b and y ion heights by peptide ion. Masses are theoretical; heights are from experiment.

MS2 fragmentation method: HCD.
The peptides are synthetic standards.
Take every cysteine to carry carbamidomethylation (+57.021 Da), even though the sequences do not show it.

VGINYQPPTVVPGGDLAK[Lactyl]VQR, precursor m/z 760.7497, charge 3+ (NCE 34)
157.097	9	b_2
175.119	100	y_1
270.181	22	b_3
303.178	53	y_2
384.224	33	b_4
393.745	5	y_6^2+
402.246	71	y_3
547.287	27	b_5
556.807	464	y_10^2+
602.362	119	y_4
606.341	20	y_11^2+
673.399	181	y_5
675.346	150	b_6
772.399	23	b_7
786.483	165	y_6
803.452	69	y_15^2+
867.481	6	y_16^2+
901.510	57	y_7
958.532	133	y_8
970.499	61	b_9
1015.553	336	y_9
1053.565	21	b_20^2+
1069.568	81	b_10
1112.606	999	y_10
1168.636	35	b_11
1211.674	43	y_11
1411.790	7	y_13
1508.843	10	y_14

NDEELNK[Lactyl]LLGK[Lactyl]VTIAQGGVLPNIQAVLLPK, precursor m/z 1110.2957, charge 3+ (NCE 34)
147.113	562	y_1
230.077	413	b_2
244.166	953	y_2
357.250	162	y_3
359.120	379	b_3
470.334	203	y_4
488.162	268	b_4
546.842	210	y_10^2+
768.498	147	y_7
915.405	483	b_7
1028.490	391	b_8
1092.678	999	y_10
1141.573	218	b_9
1418.873	215	y_14

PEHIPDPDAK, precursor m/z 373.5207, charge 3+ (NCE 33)
147.113	502	y_1
182.584	45	b_3^2+
215.618	49	y_4^2+
218.150	838	y_2
227.103	198	b_2
321.658	41	y_6^2+
333.177	183	y_3
345.166	71	b_6^2+
364.162	999	b_3
430.230	850	y_4
477.246	194	b_4
545.257	91	y_5
642.309	119	y_6
689.325	46	b_6

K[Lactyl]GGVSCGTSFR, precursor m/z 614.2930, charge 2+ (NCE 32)
175.119	234	y_1
258.145	383	b_2
315.166	999	b_3
322.187	65	y_2
409.219	127	y_3
414.235	215	b_4
485.724	15	y_9^2+
501.267	87	b_5
510.267	69	y_4
567.289	247	y_5
970.441	191	y_9
1027.463	530	y_10

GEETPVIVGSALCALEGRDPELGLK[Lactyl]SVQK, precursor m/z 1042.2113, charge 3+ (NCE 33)
147.113	76	y_1
187.071	999	b_2
275.171	243	y_2
316.114	380	b_3
374.240	158	y_3
417.162	320	b_4
461.272	437	y_4
514.214	52	b_5
585.840	10	y_10^2+
613.283	130	b_6
661.388	244	y_5
726.367	164	b_7
749.915	56	y_13^2+
774.472	63	y_6
814.436	35	y_14^2+
825.435	100	b_8
831.493	246	y_7
870.978	52	y_15^2+
882.457	12	b_9
906.497	59	y_16^2+
944.578	181	y_8
969.489	9	b_10
1043.054	28	y_18^2+
1073.620	15	y_9
1150.599	245	y_21^2+
1170.673	782	y_10
1285.700	55	y_11
1489.761	18	b_28^2+
1498.822	225	y_13
1626.804	47	b_16
1627.865	82	y_14
1683.826	19	b_17
1740.949	73	y_15
1811.986	49	y_16
1839.927	19	b_18

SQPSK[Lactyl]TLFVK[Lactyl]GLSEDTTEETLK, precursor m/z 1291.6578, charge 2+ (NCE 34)
147.113	87	y_1
216.098	332	b_2
260.197	80	y_2
313.151	48	b_3
361.245	175	y_3
400.183	32	b_4
490.287	183	y_4
600.299	49	b_5
619.330	176	y_5
701.346	81	b_6
720.377	179	y_6
814.430	50	b_7
821.425	373	y_7
936.452	228	y_8
961.499	69	b_8
1060.567	39	b_9
1065.495	155	y_9
1152.527	536	y_10
1184.113	35	y_20^2+
1265.611	189	y_11
1322.632	999	y_12
1522.748	711	y_13
1621.817	381	y_14
1768.885	346	y_15
1881.969	130	y_16
1983.017	67	y_17

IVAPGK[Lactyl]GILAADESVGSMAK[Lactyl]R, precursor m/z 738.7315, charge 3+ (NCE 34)
175.119	166	y_1
213.160	218	b_2
284.197	88	b_3
361.187	13	y_6^2+
375.235	64	y_2
404.750	15	b_8^2+
446.272	155	y_3
454.237	16	y_8^2+
461.292	30	b_9^2+
496.811	17	b_10^2+
577.313	102	y_4
638.387	150	b_6
664.345	193	y_5
695.409	53	b_7
721.366	999	y_6
808.493	167	b_8
820.435	209	y_7
907.467	199	y_8
921.577	92	b_9
965.999	20	y_18^2+
992.614	67	b_10
1036.509	64	y_9
1063.651	48	b_11
1151.536	69	y_10
1178.678	15	b_12
1222.573	52	y_11
1293.610	61	y_12
1406.694	31	y_13

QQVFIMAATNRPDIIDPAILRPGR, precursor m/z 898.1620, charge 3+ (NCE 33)
175.119	70	y_1
232.140	9	y_2
243.151	6	y_4^2+
329.193	40	y_3
356.193	7	b_3
391.753	6	y_7^2+
440.280	999	y_8^2+
485.294	9	y_4
497.793	10	y_9^2+
554.335	7	y_10^2+
598.378	9	y_5
610.877	56	y_11^2+
711.462	9	y_6
747.386	18	b_6
879.552	147	y_8
902.513	17	y_16^2+
938.032	42	y_17^2+
973.550	47	y_18^2+
990.508	13	b_9
991.512	23	b_18^2+
994.579	22	y_9
1048.054	26	b_19^2+
1095.612	13	y_20^2+
1104.596	15	b_20^2+
1259.684	19	b_23^2+
1472.731	19	b_13
1813.927	67	b_16

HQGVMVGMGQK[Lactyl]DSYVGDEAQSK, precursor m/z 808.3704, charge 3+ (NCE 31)
147.113	52	y_1
234.145	462	y_2
266.125	999	b_2
323.146	60	b_3
326.665	40	b_6^2+
362.203	197	y_3
422.215	240	b_4
433.241	172	y_4
449.207	82	b_9^2+
513.236	27	b_10^2+
553.255	568	b_5
562.283	275	y_5
652.324	548	b_6
670.808	11	b_12^2+
677.310	62	y_6
699.823	85	y_12^2+
709.345	200	b_7
734.332	904	y_7
833.400	698	y_8
845.390	111	b_15^2+
931.414	71	b_17^2+
935.928	132	y_17^2+
996.463	225	y_9
1079.493	209	y_20^2+
1083.495	148	y_10
1198.522	54	y_11
1225.582	29	b_11
1398.638	70	y_12
1526.697	33	y_13
1583.718	28	y_14

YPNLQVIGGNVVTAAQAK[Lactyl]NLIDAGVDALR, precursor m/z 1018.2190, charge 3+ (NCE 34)
175.119	267	y_1
261.123	32	b_2
287.171	13	y_5^2+
288.203	91	y_2
359.240	467	y_3
375.166	78	b_3
474.267	255	y_4
488.250	93	b_4
573.336	92	y_5
578.820	271	y_11^2+
616.309	201	b_5
630.357	453	y_6
678.878	109	y_12^2+
701.394	897	y_7
714.396	18	y_13^2+
715.377	346	b_6
816.421	886	y_8
828.461	368	b_7
849.463	93	y_16^2+
885.483	57	b_8
929.505	814	y_9
942.504	58	b_9
1042.589	386	y_10
1056.547	521	b_10
1062.576	58	b_20^2+
1155.616	441	b_11
1156.632	999	y_11
1254.684	154	b_12
1347.708	42	b_26^2+
1355.732	40	b_13
1356.748	435	y_12
1426.769	36	b_14
1427.785	416	y_13
1439.769	17	b_28^2+
1497.806	47	b_15
1555.844	177	y_14
1625.865	29	b_16
1626.881	150	y_15
1696.902	39	b_17
1697.918	87	y_16
1798.966	70	y_17

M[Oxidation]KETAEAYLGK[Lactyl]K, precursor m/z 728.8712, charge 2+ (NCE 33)
147.113	314	y_1
276.138	622	b_2
347.229	308	y_2
389.176	20	b_7^2+
404.250	818	y_3
405.180	444	b_3
506.228	75	b_4
517.334	541	y_4
577.265	87	b_5
655.354	111	y_11^2+
680.398	293	y_5
706.308	37	b_6
751.435	399	y_6
777.345	90	b_7
880.477	378	y_7
940.408	69	b_8
951.515	515	y_8
1052.562	999	y_9
1110.514	53	b_10
1181.605	881	y_10
1309.700	72	y_11

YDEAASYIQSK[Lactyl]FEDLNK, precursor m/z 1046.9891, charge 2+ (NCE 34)
147.113	207	y_1
261.156	439	y_2
279.098	999	b_2
374.240	206	y_3
408.140	409	b_3
479.177	399	b_4
489.267	381	y_4
618.309	256	y_5
765.378	426	y_6
965.494	187	y_7
1052.526	588	y_8
1180.584	301	y_9
1293.668	403	y_10
1456.732	193	y_11
1543.764	231	y_12
1614.801	427	y_13

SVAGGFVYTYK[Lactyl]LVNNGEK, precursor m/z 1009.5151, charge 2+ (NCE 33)
147.113	86	y_1
187.108	465	b_2
258.145	131	b_3
276.155	57	y_2
315.166	37	b_4
333.177	158	y_3
372.188	93	b_5
447.220	395	y_4
519.256	181	b_6
561.263	999	y_5
618.325	53	b_7
619.325	39	y_10^2+
623.311	43	b_11^2+
660.331	738	y_6
750.391	35	y_12^2+
773.415	732	y_7
781.388	22	b_8
973.531	469	y_8
1136.595	514	y_9
1237.642	757	y_10
1400.706	972	y_11
1499.774	340	y_12
1646.842	61	y_13
1703.864	40	y_14
1760.885	56	y_15
1831.922	37	y_16